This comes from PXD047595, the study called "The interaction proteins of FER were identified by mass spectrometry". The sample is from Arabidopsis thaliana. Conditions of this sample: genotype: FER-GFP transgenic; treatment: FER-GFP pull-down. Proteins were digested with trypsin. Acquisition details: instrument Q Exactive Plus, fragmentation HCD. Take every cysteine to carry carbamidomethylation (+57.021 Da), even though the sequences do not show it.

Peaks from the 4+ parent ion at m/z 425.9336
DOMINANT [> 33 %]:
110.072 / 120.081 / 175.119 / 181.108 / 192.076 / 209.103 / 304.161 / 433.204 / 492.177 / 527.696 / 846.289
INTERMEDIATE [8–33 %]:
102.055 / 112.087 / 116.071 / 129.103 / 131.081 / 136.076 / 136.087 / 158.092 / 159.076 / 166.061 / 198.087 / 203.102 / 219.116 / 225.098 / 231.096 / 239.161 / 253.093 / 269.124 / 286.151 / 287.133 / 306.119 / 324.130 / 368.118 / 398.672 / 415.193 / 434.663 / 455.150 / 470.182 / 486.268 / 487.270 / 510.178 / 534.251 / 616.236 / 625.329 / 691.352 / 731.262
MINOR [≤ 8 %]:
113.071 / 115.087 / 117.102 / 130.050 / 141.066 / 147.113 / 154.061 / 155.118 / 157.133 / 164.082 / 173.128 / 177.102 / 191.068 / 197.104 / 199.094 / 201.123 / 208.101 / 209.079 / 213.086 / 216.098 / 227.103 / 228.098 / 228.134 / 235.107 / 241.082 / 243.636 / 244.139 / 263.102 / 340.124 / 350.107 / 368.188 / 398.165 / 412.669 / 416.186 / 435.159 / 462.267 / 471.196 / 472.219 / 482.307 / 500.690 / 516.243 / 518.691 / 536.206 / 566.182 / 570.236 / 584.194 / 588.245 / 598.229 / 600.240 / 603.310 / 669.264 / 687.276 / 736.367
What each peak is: y1 (175.119), y2 (304.161), y3 (433.204), y4 (534.251), b2 (209.103), b3 (324.130), b4 (471.196), b5 (600.240), b6 (687.276), b7 2+ (412.669), b8 2+ (470.182), b9 2+ (527.696), y1-NH3 (158.092), y2-H2O (286.151), y2-NH3 (287.133), y3-H2O (415.193), y3-H2O 2+ (208.101), y4-H2O (516.243), b3-H2O (306.119), b6-H2O (669.264), b9-H2O 2+ (518.691), a2 (181.108), internal-SH-CO (197.104), internal-TE-CO (203.102), internal-TE-H2O (213.086), internal-SH (225.098), internal-TE (231.096), internal-DF-CO (235.107), internal-HD (253.093), internal-DF (263.102), internal-SHD (340.124), internal-HDD (368.118), internal-SHDD (455.150), imm(E) (102.055), imm(H) (110.072), imm(R-NH3) (112.087), imm(F) (120.081)
Top candidate: AHDFESHDDITEER (99%)
PTMs: none
Chemical formula: C70H101N21O29
Backbone bonds with an ion: 12 of 13
Measured neutral mass: 1699.705 Da
Order not shown by the fragments: A1-H2